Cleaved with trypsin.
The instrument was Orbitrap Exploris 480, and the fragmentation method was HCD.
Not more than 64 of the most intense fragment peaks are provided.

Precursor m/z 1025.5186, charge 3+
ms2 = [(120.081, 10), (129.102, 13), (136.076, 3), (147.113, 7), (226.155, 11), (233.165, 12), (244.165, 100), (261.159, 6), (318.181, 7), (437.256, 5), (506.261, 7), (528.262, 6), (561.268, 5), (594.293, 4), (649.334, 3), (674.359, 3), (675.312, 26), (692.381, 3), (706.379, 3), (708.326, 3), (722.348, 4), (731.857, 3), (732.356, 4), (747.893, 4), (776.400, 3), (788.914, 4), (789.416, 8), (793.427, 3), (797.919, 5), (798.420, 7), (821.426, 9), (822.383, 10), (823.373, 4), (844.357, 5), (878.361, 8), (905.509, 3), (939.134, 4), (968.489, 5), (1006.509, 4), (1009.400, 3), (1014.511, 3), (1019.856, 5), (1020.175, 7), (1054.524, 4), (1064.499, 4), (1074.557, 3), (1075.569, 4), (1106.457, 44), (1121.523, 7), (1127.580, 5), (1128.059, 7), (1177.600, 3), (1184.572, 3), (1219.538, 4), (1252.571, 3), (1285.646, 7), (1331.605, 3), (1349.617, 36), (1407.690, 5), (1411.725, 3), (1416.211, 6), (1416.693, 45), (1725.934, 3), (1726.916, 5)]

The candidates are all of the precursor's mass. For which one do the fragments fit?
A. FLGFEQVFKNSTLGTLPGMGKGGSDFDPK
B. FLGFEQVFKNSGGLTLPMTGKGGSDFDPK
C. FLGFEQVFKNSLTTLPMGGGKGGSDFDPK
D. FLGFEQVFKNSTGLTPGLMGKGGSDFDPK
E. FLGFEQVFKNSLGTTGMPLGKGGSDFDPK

Choice C (FLGFEQVFKNSLTTLPMGGGKGGSDFDPK). Looking at matched b and y ions, we get 14 for A, 15 for B, 22 for C, 14 for D and 14 for E.

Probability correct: 0.99
Assignments: 147.113 y1, 244.165 y2, 506.261 y4, 708.326 y6, 1064.499 y11, 1121.523 y12, 561.268 y12++, 1252.571 y13, 1349.617 y14, 675.312 y14++, 731.857 y15++, 1127.580 y22++, 1407.690 y27++, 261.159 b2, 318.181 b3, 594.293 b5, 722.348 b6, 821.426 b7, 968.489 b8, 649.334 b11++, 1725.934 b15, 1416.211 b27++, 129.102 y1-H2O, 226.155 y2-H2O, 1331.605 y14-H2O, 747.893 b13-NH3++, 797.919 b14-H2O++, 798.420 b14-NH3++, 1054.524 b20-NH3++, 233.165 a2, 793.427 a7, 1019.856 precursor-NH3+++, 528.262 internal-PMGGGK, 120.081 immonium F, 732.356 y15++ isotope